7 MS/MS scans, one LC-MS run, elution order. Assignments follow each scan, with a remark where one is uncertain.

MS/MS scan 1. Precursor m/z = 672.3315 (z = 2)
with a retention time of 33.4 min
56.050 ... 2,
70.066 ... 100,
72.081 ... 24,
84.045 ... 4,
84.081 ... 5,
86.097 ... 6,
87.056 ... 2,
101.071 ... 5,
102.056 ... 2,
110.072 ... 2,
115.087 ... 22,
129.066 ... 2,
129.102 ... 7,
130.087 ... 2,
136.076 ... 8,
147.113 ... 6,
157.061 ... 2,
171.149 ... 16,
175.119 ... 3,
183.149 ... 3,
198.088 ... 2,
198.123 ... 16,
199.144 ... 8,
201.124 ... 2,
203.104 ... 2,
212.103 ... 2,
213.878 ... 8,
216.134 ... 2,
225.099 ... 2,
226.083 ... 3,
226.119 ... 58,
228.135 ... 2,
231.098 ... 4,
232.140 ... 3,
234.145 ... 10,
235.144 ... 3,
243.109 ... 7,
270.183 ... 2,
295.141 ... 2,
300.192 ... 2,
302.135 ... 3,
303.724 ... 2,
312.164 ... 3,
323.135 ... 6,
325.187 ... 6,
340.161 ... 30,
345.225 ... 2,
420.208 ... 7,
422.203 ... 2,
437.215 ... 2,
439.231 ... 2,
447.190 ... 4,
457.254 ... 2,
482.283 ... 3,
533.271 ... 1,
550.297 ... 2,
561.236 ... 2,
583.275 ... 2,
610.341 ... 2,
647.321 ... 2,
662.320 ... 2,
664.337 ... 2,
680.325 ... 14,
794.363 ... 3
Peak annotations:
175.119: y1+ +R
457.254: y4+ +NPA
129.066: b2+ +AG
228.135: b3+ +V
101.071: a2+
70.066: imm P
72.081: imm V
84.045: imm Q-NH3
86.097: imm L/I
87.056: imm N
Best match: AGVDTSQLDNPAR [90%]

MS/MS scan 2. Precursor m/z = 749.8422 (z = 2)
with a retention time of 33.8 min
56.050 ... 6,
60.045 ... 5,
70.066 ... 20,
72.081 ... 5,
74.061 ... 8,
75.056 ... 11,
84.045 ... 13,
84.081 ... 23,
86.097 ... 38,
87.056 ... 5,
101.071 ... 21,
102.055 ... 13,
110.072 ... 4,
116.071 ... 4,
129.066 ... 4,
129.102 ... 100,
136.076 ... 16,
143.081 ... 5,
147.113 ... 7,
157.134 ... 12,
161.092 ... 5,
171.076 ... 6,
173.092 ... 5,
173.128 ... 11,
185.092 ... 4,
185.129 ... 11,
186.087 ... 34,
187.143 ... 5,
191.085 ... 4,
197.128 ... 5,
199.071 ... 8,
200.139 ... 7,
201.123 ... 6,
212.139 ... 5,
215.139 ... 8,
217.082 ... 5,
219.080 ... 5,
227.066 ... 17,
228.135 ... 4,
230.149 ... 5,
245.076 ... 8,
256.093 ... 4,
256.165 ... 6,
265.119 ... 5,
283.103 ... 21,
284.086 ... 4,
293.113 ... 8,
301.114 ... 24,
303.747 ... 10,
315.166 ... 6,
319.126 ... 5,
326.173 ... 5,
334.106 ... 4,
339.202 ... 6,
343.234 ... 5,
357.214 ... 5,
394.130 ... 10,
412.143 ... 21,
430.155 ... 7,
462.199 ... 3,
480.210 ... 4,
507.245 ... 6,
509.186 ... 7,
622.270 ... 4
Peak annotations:
147.113: y1+ +K
201.123: b2+ +TV
315.166: b3+ +N
129.102: y1-H2O+
200.139: y2-H2O+
74.061: a1+
173.128: a2+
72.081: imm V
84.045: imm E-H2O
84.081: imm K-NH3
86.097: imm L/I
87.056: imm N
102.055: imm E
136.076: imm Y
Best match: TVNIYDNANEM(ox)AK [80%] or anything else [20%]

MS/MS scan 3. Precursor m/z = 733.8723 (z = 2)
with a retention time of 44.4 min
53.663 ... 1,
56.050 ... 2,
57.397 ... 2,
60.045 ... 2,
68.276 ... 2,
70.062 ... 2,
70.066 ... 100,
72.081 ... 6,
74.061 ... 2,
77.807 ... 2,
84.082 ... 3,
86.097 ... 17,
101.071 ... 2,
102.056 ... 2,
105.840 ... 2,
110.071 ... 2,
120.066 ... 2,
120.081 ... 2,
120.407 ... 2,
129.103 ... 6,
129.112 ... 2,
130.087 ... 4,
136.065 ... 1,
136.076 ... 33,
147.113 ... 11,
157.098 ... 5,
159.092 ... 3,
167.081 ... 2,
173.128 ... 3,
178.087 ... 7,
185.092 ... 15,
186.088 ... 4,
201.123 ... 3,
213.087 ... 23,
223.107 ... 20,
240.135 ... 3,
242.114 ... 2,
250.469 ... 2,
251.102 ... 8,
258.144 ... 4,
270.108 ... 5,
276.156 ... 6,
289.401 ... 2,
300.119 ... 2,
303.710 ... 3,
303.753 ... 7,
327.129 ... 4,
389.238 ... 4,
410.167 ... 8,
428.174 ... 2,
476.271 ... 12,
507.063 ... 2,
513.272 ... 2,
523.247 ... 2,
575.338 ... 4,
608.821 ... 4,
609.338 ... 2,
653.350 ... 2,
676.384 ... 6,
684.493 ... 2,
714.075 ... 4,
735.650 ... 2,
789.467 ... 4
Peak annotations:
147.113: y1+ +K
276.156: y2+ +E
389.238: y3+ +L
476.271: y4+ +S
575.338: y5+ +V
676.384: y6+ +T
789.467: y7+ +I
608.821: y12++
251.102: b2+ +YS
129.103: y1-H2O+
130.087: y1-NH3+
258.144: y2-H2O+
223.107: a2+
157.098: int(SP-CO)
167.081: int(SP-H2O)
173.128: int(TV-CO)
185.092: int(SP)
201.123: int(TV)
213.087: int(PD)
270.108: int(PDG)
300.119: int(SPD)
327.129: int(PDGG)
428.174: int(PDGGT)
60.045: imm S
70.066: imm P
72.081: imm V
74.061: imm T
84.082: imm K-NH3
86.097: imm L/I
102.056: imm E
136.076: imm Y
Best match: YSPDGGTITVSLEK [99%]

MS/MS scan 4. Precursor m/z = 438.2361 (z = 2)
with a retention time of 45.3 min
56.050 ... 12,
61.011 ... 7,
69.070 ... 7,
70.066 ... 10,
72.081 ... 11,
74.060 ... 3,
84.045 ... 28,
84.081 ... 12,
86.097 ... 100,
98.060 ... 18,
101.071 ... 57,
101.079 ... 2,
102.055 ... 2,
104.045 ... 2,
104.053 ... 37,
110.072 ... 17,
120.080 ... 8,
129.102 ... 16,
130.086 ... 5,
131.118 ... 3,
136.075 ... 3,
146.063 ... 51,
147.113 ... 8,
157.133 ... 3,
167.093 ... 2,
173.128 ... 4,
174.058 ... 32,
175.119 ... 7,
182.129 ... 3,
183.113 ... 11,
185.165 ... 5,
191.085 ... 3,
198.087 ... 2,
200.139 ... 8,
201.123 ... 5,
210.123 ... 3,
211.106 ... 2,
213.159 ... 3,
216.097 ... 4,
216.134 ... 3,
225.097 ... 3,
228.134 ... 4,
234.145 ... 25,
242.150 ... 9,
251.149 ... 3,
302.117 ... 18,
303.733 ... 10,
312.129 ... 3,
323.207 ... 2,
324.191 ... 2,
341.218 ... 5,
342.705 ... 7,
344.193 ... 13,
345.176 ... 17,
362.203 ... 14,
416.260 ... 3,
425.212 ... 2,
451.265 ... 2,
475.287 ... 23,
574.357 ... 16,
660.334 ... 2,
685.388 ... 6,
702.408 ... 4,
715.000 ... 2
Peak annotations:
147.113: y1+ +K
234.145: y2+ +S
362.203: y3+ +Q
475.287: y4+ +I
574.357: y5+ +V
702.408: y6+ +Q
174.058: b1+ +(ac)-M
302.117: b2+ +Q
129.102: y1-H2O+
130.086: y1-NH3+
216.134: y2-H2O+
344.193: y3-H2O+
345.176: y3-NH3+
685.388: y6-NH3+
342.705: y6-H2O++
146.063: a1+
185.165: int(VI-CO)
198.087: int(QS-H2O)
200.139: int(QV-CO)
213.159: int(VI)
216.097: int(QS)
228.134: int(QV)
242.150: int(IQ)
341.218: int(QVI)
72.081: imm V
84.045: imm Q-NH3
84.081: imm K-NH3
86.097: imm L/I
101.071: imm Q
104.053: imm M
Best match: (ac)-MQVIQSK [99%]

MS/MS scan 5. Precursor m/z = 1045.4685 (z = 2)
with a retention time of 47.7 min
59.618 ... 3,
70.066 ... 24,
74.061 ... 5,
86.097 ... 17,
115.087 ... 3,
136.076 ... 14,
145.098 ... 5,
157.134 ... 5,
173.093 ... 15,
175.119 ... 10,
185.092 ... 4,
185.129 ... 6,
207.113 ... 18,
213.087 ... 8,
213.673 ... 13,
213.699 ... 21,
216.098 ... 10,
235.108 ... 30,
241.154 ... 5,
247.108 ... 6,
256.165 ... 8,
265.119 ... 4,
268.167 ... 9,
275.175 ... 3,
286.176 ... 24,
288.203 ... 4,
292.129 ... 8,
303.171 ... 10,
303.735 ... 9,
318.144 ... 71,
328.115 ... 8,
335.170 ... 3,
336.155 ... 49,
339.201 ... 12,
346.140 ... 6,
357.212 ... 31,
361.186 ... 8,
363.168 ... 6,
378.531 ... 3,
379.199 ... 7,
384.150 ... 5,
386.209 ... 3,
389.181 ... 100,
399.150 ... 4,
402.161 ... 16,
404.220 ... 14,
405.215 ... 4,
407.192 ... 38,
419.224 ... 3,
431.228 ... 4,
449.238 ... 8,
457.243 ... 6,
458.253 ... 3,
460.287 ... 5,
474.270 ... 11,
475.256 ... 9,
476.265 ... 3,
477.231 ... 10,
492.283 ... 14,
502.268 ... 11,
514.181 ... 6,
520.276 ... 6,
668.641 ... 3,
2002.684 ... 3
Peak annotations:
175.119: y1+ +R
288.203: y2+ +I
460.287: y4+ +AT
235.108: b2+ +AY
336.155: b3+ +T
407.192: b4+ +A
520.276: b5+ +L
318.144: b3-H2O+
389.181: b4-H2O+
502.268: b5-H2O+
207.113: a2+
379.199: a4+
492.283: a5+
145.098: int(TA-CO)
157.134: int(AL-CO)
173.093: int(TA)
185.092: int(PD-CO)
185.129: int(AL)
213.087: int(PD)
247.108: int(YT-H2O)
265.119: int(YT)
268.167: int(TAL-H2O)
286.176: int(TAL)
328.115: int(PDD)
399.150: int(PDDA)
449.238: int(YTAL)
514.181: int(PDDAD)
70.066: imm P
74.061: imm T
86.097: imm L/I
136.076: imm Y
Best match: AYTALPDDADADTYM(ox)ATIR [90%]

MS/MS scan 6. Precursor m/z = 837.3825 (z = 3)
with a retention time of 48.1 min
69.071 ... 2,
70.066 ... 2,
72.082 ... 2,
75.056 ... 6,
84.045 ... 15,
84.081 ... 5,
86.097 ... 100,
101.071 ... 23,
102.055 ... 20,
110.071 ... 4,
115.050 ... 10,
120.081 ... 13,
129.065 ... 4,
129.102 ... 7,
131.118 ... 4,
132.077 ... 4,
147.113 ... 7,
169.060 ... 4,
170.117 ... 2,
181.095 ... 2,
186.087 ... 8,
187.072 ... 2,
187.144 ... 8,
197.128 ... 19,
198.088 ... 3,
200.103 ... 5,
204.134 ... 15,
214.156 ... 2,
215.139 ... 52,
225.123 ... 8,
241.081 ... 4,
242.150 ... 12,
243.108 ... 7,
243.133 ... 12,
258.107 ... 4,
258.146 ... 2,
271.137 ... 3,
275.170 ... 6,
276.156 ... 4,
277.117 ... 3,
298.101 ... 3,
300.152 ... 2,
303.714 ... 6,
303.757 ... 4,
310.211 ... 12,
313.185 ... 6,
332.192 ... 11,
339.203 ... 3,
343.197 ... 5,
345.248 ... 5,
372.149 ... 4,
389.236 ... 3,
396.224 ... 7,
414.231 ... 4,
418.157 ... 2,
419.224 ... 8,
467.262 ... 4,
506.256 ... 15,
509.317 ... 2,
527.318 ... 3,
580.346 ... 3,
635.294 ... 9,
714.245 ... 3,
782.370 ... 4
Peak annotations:
147.113: y1+ +K
204.134: y2+ +G
275.170: y3+ +A
332.192: y4+ +G
419.224: y5+ +S
506.256: y6+ +S
635.294: y7+ +E
782.370: y8+ +F
243.133: b2+ +EI
129.102: y1-H2O+
258.146: y3-NH3+
225.123: b2-H2O+
102.055: a1+
215.139: a2+
115.050: int(GG)
129.065: int(GA)
169.060: int(EG-H2O)
186.087: int(GQ)
187.072: int(EG)
243.108: int(GGQ)
258.107: int(QE)
277.117: int(FE)
300.152: int(LEG)
372.149: int(EGGQ)
84.045: imm E-H2O
84.081: imm K-NH3
86.097: imm L/I
101.071: imm Q
110.071: imm H
120.081: imm F
Best match: EIETYHNLLEGGQEDFESSGAGK [90%]

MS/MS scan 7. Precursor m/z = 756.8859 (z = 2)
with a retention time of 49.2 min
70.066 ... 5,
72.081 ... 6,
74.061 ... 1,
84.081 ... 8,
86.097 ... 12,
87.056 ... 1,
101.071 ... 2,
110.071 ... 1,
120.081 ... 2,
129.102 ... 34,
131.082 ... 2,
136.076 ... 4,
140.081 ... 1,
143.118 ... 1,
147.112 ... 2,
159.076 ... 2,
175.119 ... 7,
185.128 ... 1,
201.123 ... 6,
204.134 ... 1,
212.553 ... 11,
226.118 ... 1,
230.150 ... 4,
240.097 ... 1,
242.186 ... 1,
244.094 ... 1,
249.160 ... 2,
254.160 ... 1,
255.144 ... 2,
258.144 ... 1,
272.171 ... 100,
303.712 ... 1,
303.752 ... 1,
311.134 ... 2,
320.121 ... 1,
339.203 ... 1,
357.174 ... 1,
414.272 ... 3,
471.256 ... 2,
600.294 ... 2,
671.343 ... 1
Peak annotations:
175.119: y1+ +R
272.171: y2+ +P
671.343: y6+
471.256: b4+
600.294: b5+ +E
254.160: y2-H2O+
255.144: y2-NH3+
339.203: b3-H2O+
201.123: a2+
242.186: int(LK)
244.094: int(NE)
357.174: int(NEL)
70.066: imm P
72.081: imm V
84.081: imm K-NH3
86.097: imm L/I
87.056: imm N
Best match: DLKNELENAVDPR [90%]

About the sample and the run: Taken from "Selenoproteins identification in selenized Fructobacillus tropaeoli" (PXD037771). The sample material stems from Fructobacillus tropaeoli. Cell-free extract separated by SEC (Superdex 200) with ICP-MS detection of Se; main peak collected, reduced (DTT), alkylated (iodoacetamide), trypsin digested on filter; nanoLC C18 90 min gradient, Q Exactive HF MS/MS. Conditions of this sample: strain: CRL 2034; material: cell-free extract; medium: MRSf; time: 24 h growth; extract: size-exclusion chromatography selenium peak fraction, trypsin digest. The proteins underwent trypsin digestion. Spectra were recorded on Q Exactive HF using HCD fragmentation.